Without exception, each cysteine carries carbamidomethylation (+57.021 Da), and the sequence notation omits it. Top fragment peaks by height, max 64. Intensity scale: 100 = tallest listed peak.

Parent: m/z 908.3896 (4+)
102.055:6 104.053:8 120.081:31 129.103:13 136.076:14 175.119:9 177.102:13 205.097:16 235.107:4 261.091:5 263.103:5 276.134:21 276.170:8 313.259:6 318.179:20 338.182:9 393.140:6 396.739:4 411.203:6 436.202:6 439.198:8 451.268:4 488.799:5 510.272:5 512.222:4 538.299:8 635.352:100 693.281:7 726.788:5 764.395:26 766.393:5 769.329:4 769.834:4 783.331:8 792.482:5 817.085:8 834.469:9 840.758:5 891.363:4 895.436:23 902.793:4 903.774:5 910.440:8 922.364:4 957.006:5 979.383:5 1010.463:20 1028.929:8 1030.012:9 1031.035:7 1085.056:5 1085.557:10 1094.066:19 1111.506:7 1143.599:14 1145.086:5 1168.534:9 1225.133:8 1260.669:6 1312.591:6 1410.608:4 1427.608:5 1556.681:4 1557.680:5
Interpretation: FKCPCPTCGTENIYDNVFDGSGTDMEPSLYR - 99%
Formula: C154H228N40O54S4; Theoretical neutral mass: 3629.5207 Da; Precursor error: +2.4 ppm; Share of listed intensity explained: 59%
Fragment assignments:
- 102.055: imm E
- 104.053: imm M
- 120.081: imm F
- 136.076: imm Y
- 175.119: y1
- 235.107: internal FD-CO
- 261.091: internal ME
- 263.103: internal FD
- 276.170: b2
- 318.179: y5 2+
- 338.182: y2
- 393.140: internal YDN
- 436.202: b3
- 451.268: y3
- 538.299: y4
- 635.352: y5
- 693.281: b5
- 726.788: b12 2+
- 764.395: y6
- 783.331: b13 2+
- 895.436: y7
- 1010.463: y8
- 1028.929: b17 2+
- 1111.506: y9
- 1168.534: y10
- 1312.591: y12
- 1427.608: y13
- 1556.681: y14-H2O
- 1557.680: y14-H2O iso1

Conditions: Origin (species): Homo sapiens. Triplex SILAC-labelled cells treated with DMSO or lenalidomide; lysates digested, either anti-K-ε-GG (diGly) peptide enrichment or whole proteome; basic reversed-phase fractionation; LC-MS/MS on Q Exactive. The sample: extract: whole proteome; method: triplex SILAC (light/medium/heavy), basic reversed-phase fractionation, Q Exactive; silac mix: light DMSO, medium lenalidomide 1 uM, heavy lenalidomide 10 uM; fraction: 06. Proteolytic enzyme: trypsin. Fragmentation = HCD.